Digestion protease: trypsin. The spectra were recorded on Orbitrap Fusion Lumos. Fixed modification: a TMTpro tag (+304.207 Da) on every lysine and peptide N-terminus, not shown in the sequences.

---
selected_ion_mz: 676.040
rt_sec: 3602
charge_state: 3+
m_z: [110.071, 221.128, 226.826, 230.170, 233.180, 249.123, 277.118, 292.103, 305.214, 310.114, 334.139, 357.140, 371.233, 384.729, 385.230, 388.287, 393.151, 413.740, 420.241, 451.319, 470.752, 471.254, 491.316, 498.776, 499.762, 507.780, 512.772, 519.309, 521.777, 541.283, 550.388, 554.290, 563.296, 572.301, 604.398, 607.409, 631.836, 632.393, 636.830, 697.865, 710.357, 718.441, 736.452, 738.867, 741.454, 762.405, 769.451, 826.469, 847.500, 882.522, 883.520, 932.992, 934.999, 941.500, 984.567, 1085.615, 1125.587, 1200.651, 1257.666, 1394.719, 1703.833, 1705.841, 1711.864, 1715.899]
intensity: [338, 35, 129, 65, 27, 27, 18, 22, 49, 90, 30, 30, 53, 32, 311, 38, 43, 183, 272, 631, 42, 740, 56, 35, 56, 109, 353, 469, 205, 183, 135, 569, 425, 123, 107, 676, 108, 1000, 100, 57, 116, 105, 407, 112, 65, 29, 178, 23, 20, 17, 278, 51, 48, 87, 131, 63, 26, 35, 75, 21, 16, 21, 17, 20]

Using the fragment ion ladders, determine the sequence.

The neutral mass is 2025.098 Da for the 3+ precursor at m/z 676.040.

Reading from the C-terminal end, the y series starts at water plus a proton (19.018):
y1 451.319: +432.301 = K(+304.21)
y2 550.388: +99.069 = V
y3 607.409: +57.021 = G
y4 736.452: +129.043 = E
y5 883.520: +147.068 = F
y6 984.567: +101.047 = T
y7 1085.615: +101.048 = T
y8 1200.651: +115.036 = D
y9 1257.666: +57.015 = G
y10 1394.719: +137.053 = H
Remaining mass between the last y ion and MH+: 631.39 = residues not identified by this step

b-ion ladder, read starting at the N-terminus, from a single proton (1.007):
b1 420.241: +419.234 = D with the terminal +304.21
b2 519.309: +99.068 = V
b3 632.393: +113.084 = L/I
b4 769.451: +137.058 = H
b5 826.469: +57.018 = G
b6 941.500: +115.031 = D

Match: DVIHGDTTFEGVK, calculated mass 2025.103 Da. These steps cannot tell L from I.

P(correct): 0.99
Matched peaks: y1 451.319 | y2 550.388 | y3 607.409 | y4 736.452 | y5 883.520 | y6 984.567 | y7 1085.615 | y8 1200.651 | y9 1257.666 | y10 1394.719 | y10++ 697.865 | b1 420.241 | b2 519.309 | b3 632.393 | b4 769.451 | b4++ 385.230 | b5 826.469 | b5++ 413.740 | b6 941.500 | b6++ 471.254 | b7++ 521.777 | b8++ 572.301 | b10++ 710.357 | b11++ 738.867 | y4-H2O 718.441 | b7-H2O++ 512.772 | b8-H2O 1125.587 | b8-H2O++ 563.296 | b9-H2O++ 636.830 | a2 491.316 | a3 604.398 | a4 741.454 | internal TF-CO 221.128 | internal TF 249.123 | internal FE 277.118 | internal HGD 310.114 | internal FEG 334.139 | imm(H) 110.071 | tag ion 305.214